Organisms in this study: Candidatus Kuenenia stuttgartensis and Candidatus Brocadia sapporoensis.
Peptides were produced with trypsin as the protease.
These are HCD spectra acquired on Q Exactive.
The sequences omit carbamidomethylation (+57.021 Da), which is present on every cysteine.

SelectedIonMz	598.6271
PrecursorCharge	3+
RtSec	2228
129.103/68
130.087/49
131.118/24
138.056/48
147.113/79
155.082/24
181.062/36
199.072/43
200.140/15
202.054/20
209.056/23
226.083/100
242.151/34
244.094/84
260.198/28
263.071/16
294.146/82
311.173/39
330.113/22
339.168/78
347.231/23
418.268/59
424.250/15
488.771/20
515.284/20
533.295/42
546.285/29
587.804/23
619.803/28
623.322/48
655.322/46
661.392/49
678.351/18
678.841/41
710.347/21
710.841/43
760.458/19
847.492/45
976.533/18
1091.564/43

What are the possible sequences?
1. ENLQAM[Oxidation]DESVKDASLK	confident, 99%

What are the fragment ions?
226.08 -> b2-H2O; 244.09 -> b2; 147.11 -> y1; 339.17 -> b3-H2O; 129.10 -> y1-H2O; 418.27 -> y4; 661.39 -> y6; 130.09 -> y1-NH3; 623.32 -> y12-CH4SO++; 655.32 -> y12++; 847.49 -> y8; 1091.56 -> y10; 710.84 -> y13-NH3++; 533.30 -> y5; 242.15 -> int(LQ); 546.29 -> y10++; 619.80 -> y11++; 260.20 -> y2; 587.80 -> y11-CH4SO++; 347.23 -> y3; 710.35 -> y13-H2O++; 515.28 -> y5-H2O; 488.77 -> y9++; 760.46 -> y7; 976.53 -> y9; 263.07 -> int(M[Oxidation]D); 424.25 -> y8++

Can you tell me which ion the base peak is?
m/z 226.083 is assigned as b2-H2O, that is, the first 2 residues (EN), charge 1+ after loss of water.

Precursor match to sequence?
We calculate m/z 598.6244, so the error is +4.6 ppm.